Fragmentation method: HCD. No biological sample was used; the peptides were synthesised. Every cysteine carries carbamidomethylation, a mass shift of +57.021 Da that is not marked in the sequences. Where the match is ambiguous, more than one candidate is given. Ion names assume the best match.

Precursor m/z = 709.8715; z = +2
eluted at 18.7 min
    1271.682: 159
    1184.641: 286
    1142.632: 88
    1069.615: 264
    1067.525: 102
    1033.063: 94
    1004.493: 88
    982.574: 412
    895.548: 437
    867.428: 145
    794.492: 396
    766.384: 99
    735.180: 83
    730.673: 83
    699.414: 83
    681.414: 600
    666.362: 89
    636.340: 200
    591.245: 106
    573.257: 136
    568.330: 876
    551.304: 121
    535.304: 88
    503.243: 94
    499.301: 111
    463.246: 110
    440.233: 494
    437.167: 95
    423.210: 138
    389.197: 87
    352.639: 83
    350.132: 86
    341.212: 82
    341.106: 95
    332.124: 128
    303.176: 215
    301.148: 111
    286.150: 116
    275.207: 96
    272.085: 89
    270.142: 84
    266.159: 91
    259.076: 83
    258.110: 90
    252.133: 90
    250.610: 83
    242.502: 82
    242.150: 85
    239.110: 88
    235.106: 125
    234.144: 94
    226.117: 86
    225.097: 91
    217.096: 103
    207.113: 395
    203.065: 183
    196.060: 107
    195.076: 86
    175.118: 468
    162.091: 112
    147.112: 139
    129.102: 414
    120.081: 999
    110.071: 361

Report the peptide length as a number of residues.
12 residues in total.

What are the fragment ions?
175.118: y1 +R
303.176: y2 +Q
440.233: y3 +H
568.330: y4 +K
681.414: y5 +I
794.492: y6 +L
895.548: y7 +T
982.574: y8 +S
1069.615: y9 +S
535.304: y9^2+
1184.641: y10 +D
1271.682: y11 +S
636.340: y11^2+
235.106: b2 +FS
350.132: b3 +D
437.167: b4 +S
286.150: y2-NH3
423.210: y3-NH3
551.304: y4-NH3
217.096: b2-H2O
332.124: b3-H2O
207.113: a2
203.065: int. SD
266.159: int. KH
110.071: Imm-H
120.081: Imm-F

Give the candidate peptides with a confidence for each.
FSDSSTLIKHQR [confident, 99%]

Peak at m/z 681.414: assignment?
Ion y5 is the peak at m/z 681.414: the last 5 residues (IKHQR), charge 1+.

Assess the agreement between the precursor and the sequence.
m/z (calc) = 709.8730; error = -2.1 ppm.

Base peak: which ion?
m/z 120.081 = Imm-F; the immonium ion of phenylalanine.